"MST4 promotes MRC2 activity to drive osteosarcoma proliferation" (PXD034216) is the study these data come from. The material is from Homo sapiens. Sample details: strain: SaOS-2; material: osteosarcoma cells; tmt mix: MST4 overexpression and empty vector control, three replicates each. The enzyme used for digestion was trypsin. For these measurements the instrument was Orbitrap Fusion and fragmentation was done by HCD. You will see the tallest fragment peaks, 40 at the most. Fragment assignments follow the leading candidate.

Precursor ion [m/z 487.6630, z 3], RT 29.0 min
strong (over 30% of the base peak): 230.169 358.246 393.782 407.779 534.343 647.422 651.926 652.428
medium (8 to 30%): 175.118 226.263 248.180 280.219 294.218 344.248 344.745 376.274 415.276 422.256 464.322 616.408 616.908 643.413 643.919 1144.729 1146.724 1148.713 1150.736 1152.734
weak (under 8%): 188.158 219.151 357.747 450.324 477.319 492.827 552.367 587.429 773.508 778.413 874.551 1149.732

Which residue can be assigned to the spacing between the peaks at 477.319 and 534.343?
A residue mass of 57.021, that of glycine (G), matches the observed gap of 57.024.

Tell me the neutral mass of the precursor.
Using (m/z − 1.00728) × 3, the mass is 1459.967 Da.

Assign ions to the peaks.
376.27 [y(1)] | 477.32 [y(2)] | 534.34 [y(3)] | 647.42 [y(4)] | 874.55 [y(6)] | 587.43 [b(1)] | 294.22 [b(1)^2+] | 358.25 [b(2)^2+] | 407.78 [b(3)^2+] | 464.32 [b(4)^2+] | 492.83 [b(5)^2+] | 230.17 [tag ion]

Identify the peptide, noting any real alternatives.
  [TMT6plex]-K[TMT6plex]QVLGTK[TMT6plex] (high)